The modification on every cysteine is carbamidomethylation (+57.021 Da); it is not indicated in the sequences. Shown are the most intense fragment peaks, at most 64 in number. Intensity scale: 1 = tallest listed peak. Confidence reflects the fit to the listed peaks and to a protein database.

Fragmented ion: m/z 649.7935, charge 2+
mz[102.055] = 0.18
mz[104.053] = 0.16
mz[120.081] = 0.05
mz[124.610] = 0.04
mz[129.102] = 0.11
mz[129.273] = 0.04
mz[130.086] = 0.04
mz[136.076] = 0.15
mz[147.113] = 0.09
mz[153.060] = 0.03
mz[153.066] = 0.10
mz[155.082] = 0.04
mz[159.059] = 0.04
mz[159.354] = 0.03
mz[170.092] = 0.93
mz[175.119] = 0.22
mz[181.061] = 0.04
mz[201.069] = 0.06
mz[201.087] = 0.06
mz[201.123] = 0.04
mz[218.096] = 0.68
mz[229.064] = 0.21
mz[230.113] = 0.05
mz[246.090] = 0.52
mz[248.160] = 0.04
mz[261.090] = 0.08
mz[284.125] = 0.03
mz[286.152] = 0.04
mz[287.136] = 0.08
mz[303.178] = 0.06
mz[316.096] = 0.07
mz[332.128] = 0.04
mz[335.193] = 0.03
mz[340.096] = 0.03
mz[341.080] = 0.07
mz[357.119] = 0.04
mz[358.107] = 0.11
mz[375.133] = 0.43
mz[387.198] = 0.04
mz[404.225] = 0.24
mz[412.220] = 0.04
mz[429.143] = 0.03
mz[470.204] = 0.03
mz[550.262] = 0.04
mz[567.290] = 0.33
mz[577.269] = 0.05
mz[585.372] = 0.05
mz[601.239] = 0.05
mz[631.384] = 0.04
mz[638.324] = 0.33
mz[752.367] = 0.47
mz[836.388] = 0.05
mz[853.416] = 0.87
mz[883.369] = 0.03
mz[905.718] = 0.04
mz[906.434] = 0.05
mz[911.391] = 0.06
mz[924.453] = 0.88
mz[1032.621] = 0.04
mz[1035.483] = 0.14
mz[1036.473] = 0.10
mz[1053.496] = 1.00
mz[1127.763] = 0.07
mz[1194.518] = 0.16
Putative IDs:
#1 NMEATNAYTQR - 0.99
PTMs: none | Calculated mass: 1297.5721 Da | Error: +0.3 ppm | Explained intensity: 74% | Backbone bonds with an ion: 9 of 10 | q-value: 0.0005 | Order not fixed by the main ion series: N1-M2
Assignments: 175.119 [y1], 303.178 [y2], 404.225 [y3], 567.290 [y4], 638.324 [y5], 752.367 [y6], 853.416 [y7], 924.453 [y8], 1053.496 [y9], 246.090 [b2], 375.133 [b3], 286.152 [y2-NH3], 387.198 [y3-NH3], 550.262 [y4-NH3], 836.388 [y7-NH3], 1035.483 [y9-H2O], 1036.473 [y9-NH3], 229.064 [b2-NH3], 357.119 [b3-H2O], 358.107 [b3-NH3], 429.143 [b4-NH3], 218.096 [a2], 201.087 [int. EA], 230.113 [int. TQ], 261.090 [int. ME], 287.136 [int. ATN], 332.128 [int. MEA], 102.055 [imm(E)], 104.053 [imm(M)], 136.076 [imm(Y)]

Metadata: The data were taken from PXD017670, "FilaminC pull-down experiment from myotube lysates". Organisms in this study: Homo sapiens and Mus musculus. C2 myotube lysate incubated with Ni-NTA beads carrying His-tagged FLNc d1-3 or d18-21; elution in Laemmli buffer, SDS-PAGE, one band per lane, in-gel tryptic digest; nano-LC (µPAC C18, 1 h gradient) on Q Exactive Plus, HCD. Recorded for this sample: strain: C2 myotubes; material: myotube lysate pull-down eluate (gel band). Proteolysis was carried out with trypsin. Peaks come from MaxQuant's processed lists, in which most multiply charged fragments are given as 1+.